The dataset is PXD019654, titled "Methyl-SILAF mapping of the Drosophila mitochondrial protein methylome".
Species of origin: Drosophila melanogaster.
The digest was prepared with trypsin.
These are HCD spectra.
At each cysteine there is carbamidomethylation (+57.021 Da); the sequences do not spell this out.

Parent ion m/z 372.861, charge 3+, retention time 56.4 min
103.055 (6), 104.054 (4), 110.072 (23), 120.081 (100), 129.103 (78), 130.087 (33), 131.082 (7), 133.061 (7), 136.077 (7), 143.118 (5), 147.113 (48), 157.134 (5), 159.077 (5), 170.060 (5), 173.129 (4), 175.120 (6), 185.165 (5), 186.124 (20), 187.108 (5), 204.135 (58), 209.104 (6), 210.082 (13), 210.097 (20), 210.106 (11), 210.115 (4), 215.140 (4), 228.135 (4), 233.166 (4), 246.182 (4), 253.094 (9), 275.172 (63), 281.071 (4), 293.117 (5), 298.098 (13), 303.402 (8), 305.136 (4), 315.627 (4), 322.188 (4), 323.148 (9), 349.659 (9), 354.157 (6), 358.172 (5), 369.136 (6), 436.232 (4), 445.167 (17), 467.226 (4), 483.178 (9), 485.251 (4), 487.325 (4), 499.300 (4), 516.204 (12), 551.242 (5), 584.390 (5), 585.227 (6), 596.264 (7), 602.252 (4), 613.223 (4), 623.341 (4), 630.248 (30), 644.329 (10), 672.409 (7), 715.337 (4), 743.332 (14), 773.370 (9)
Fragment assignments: {"imm. H": 110.072, "imm. F": 120.081, "y1-H2O": 129.103, "y1-NH3": 130.087, "y1": 147.113, "y2-H2O": 186.124, "y2-NH3": 187.108, "y2": 204.135, "internal HA": 209.104, "internal NI": 228.135, "y3": 275.172, "internal CH": 298.098, "b5²⁺": 315.627, "internal HAN": 323.148, "internal CHA": 369.136, "internal HANI": 436.232, "b3": 445.167, "internal CHAN": 483.178, "y9²⁺": 485.251, "y5": 487.325, "b4": 516.204, "a5": 602.252, "b5-NH3": 613.223, "b5": 630.248, "y7": 672.409, "a6": 715.337, "b6": 743.332}
Likeliest peptide: FCHANIVAGK
Confidence in the match: secure, 99%
Alternative assignments: none found
Chemical formula: C49H77N15O13S | Share of listed intensity explained: 71% | Backbone bonds with an ion: 8 of 9 | Source protein: Leucine-rich PPR motif-containing protein, mitochondrial (bsf, Q9VJ86) | Protein's organism: Drosophila melanogaster | Order not shown by the fragments: C2-H3